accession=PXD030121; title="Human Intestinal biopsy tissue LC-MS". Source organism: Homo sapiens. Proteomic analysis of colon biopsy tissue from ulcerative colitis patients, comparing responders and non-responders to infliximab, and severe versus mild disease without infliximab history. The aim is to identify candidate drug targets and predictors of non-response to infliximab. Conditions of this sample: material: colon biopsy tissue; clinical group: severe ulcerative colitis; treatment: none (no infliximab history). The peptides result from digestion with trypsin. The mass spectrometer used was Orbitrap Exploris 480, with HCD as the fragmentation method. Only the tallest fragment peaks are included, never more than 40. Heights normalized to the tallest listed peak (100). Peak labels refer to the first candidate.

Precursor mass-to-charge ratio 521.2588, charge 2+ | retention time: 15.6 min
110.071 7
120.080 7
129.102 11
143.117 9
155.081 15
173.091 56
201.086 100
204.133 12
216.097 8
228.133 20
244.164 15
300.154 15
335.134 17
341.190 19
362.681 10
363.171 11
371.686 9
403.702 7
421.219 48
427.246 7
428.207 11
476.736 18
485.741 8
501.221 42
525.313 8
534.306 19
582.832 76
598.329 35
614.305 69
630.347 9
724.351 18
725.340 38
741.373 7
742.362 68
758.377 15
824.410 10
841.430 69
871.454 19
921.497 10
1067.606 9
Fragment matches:
204.133 y2+
341.190 y3+
501.221 y4+
614.305 y5+
742.362 y6+
371.686 y6++
841.430 y7+
421.219 y7++
485.741 y8++
201.086 b2+
300.154 b3+
428.207 b4+
129.102 y1-H2O+
725.340 y6-NH3+
363.171 y6-NH3++
824.410 y7-NH3+
476.736 y8-H2O++
173.091 a2+
228.133 int(VQ)
110.071 immonium H
Top candidate: AEVQIC(+57.02)HGK [0.99]
Chemical formula: C43H72N14O14S | Precursor error: -4.1 ppm | Share of listed intensity explained: 66% | Backbone bonds with an ion: 7 of 8 | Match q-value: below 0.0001 | Taxon: Homo sapiens | Cleavage: one end was not made by the enzyme | Order not shown by the fragments: G8-K9